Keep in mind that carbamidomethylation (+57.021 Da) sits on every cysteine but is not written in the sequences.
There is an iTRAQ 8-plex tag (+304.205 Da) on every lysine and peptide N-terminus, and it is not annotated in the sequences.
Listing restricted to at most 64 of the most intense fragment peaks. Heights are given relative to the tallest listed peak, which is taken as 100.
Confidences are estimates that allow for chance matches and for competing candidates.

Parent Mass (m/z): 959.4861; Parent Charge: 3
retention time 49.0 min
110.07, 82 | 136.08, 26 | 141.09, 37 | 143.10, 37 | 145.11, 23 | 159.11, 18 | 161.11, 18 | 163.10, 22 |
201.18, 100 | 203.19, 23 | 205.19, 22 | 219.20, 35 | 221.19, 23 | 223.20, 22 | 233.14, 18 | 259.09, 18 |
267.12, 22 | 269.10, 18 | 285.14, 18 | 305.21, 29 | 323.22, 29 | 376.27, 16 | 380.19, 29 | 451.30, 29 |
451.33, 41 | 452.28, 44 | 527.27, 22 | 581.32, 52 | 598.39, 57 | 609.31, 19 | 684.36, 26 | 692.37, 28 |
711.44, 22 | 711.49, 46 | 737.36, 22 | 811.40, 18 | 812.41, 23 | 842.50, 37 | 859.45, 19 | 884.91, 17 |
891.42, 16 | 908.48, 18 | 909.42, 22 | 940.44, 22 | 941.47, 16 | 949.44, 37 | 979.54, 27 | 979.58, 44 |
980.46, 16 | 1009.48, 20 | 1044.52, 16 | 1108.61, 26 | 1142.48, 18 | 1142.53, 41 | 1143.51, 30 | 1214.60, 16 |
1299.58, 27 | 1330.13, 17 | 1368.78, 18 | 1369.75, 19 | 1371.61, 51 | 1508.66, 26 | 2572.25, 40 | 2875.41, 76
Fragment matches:
451.33  y1
598.39  y2
842.50  y4
979.58  y5
1108.61  y6
1368.78  y8
452.28  b1
581.32  b2
811.40  b4
940.44  b5
1142.53  b7
1371.61  b10
1508.66  b11
884.91  b13 2+
949.44  b14 2+
859.45  y12-NH3 2+
1009.48  b6-H2O
110.07  imm. H
305.21  intact tag
Call: FETEESN[+0.9840]GTAHFLEHMIFK
Confidence: 70%

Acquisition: Material from Arachis hypogaea was analysed. Conditions of this sample: run type: fraction series; material: shell; extract: high-pH reversed-phase peptide fraction; itraq channels: mixed treatment conditions. Digestion protease: trypsin. Tandem mass spectra were obtained on TripleTOF 5600.